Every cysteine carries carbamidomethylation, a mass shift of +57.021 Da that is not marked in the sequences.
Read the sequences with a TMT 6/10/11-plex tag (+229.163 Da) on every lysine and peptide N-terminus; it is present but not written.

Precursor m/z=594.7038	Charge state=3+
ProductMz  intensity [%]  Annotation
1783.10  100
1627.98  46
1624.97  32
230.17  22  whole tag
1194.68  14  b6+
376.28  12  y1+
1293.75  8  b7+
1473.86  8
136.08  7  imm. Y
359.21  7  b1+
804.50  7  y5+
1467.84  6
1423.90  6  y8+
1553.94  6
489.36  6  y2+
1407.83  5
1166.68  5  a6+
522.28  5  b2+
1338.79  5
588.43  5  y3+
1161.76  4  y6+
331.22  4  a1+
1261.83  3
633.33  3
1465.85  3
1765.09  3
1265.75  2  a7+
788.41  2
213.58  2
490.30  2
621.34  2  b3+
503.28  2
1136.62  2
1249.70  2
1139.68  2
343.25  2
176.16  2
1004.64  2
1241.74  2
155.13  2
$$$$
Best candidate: EYVKSEVIK
Confidence: secure
PTMs: only the fixed ones
Precursor error: -0.6 ppm
Backbone bonds with an ion: 7 of 8
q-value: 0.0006
From protein: Transmembrane protease serine 11B (TMPRSS11B, Q86T26)
Location: 93-101
Species: Homo sapiens
Precursor neutral mass: 1781.090 Da
Residues the ladder does not order: S5-E6

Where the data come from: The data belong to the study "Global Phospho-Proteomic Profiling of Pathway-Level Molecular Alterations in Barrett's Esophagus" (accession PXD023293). In terms of species, the sample is from Homo sapiens. Sample conditions: material: esophageal biopsy; multiplexed: Barrett's esophagus, paired adjacent normal and non-Barrett's control biopsies. Proteins were cut into peptides with trypsin. Tandem mass spectra were obtained on Q Exactive HF-X. Where isotope peaks gave a fragment's charge, it was converted to its singly charged m/z.